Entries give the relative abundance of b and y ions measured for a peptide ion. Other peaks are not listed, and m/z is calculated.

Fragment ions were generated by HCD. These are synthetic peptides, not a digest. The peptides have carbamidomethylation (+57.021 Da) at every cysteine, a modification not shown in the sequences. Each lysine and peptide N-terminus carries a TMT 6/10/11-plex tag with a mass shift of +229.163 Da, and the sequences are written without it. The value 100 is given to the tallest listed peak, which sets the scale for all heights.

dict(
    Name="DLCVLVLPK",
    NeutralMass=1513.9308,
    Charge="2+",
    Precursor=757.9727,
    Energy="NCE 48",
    ions=[(345.197,100,"b1"),(376.276,33,"y1"),(458.281,36,"b2"),(473.328,88,"y2"),(586.413,8,"y3"),(618.312,93,"b3"),(685.481,3,"y4"),(717.380,57,"b4"),(798.565,1,"y5"),(830.464,41,"b5"),(929.533,7,"b6")]
)

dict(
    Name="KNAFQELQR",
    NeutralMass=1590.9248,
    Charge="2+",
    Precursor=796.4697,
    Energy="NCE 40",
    ions=[(175.119,81,"y1"),(303.178,12,"y2"),(416.262,43,"y3"),(460.292,25,"b4^2"),(524.321,60,"b5^2"),(545.304,8,"y4"),(587.428,26,"b1"),(588.843,100,"b6^2"),(645.385,26,"b7^2"),(673.363,9,"y5"),(701.471,21,"b2"),(709.414,14,"b8^2"),(772.508,20,"b3"),(820.431,12,"y6"),(891.468,14,"y7"),(919.577,20,"b4"),(1005.511,28,"y8"),(1047.635,23,"b5"),(1176.678,33,"b6"),(1289.762,9,"b7"),(1417.820,41,"b8")]
)

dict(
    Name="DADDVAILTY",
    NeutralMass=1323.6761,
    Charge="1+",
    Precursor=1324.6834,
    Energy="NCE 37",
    ions=[(345.197,10,"b1"),(416.234,4,"b2"),(531.261,19,"b3"),(646.288,100,"b4"),(745.357,42,"b5"),(816.394,58,"b6"),(929.478,14,"b7"),(1042.562,3,"b8")]
)

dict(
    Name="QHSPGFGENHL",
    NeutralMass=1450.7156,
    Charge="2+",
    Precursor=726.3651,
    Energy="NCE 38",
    ions=[(132.102,2,"y1"),(269.161,57,"y2"),(358.229,49,"b1"),(368.701,11,"b5^2"),(383.204,15,"y3"),(442.235,12,"b6^2"),(470.746,15,"b7^2"),(495.288,54,"b2"),(535.267,26,"b8^2"),(569.268,11,"y5"),(582.320,100,"b3"),(592.288,25,"b9^2"),(660.818,16,"b10^2"),(716.336,4,"y6"),(736.394,13,"b5"),(773.358,5,"y7"),(870.410,30,"y8"),(883.462,17,"b6"),(940.484,12,"b7"),(957.442,7,"y9"),(1069.526,21,"b8"),(1094.501,4,"y10"),(1183.569,41,"b9")]
)

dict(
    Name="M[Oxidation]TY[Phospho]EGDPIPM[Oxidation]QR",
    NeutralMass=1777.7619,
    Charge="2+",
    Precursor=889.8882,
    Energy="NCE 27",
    ions=[(175.119,7,"y1"),(303.178,4,"y2"),(377.206,8,"b1"),(478.253,2,"b2"),(547.266,33,"y4"),(721.283,1,"b3"),(757.403,100,"y6"),(907.347,1,"b5"),(929.451,5,"y8"),(1022.374,68,"b6"),(1232.511,14,"b8"),(1402.571,2,"y11"),(1476.599,1,"b10")]
)

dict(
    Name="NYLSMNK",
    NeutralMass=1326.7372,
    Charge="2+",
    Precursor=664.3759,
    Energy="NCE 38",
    ions=[(344.213,100,"b1"),(376.276,42,"y1"),(490.319,42,"y2"),(507.276,89,"b2"),(620.361,64,"b3"),(621.359,45,"y3"),(707.393,48,"b4"),(708.391,94,"y4"),(821.475,40,"y5"),(838.433,19,"b5"),(952.476,17,"b6"),(984.539,23,"y6")]
)

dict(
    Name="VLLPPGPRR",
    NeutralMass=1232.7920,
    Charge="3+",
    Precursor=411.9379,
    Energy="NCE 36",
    ions=[(175.119,26,"y1"),(214.640,2,"y3^2"),(243.151,2,"y4^2"),(291.677,14,"y5^2"),(329.239,43,"b1"),(340.204,37,"y6^2"),(396.746,4,"y7^2"),(428.273,3,"y3"),(442.323,100,"b2"),(453.288,4,"y8^2"),(485.294,7,"y4"),(530.347,1,"b8^2"),(555.407,66,"b3"),(582.347,28,"y5"),(679.400,21,"y6"),(792.484,2,"y7"),(905.568,2,"y8")]
)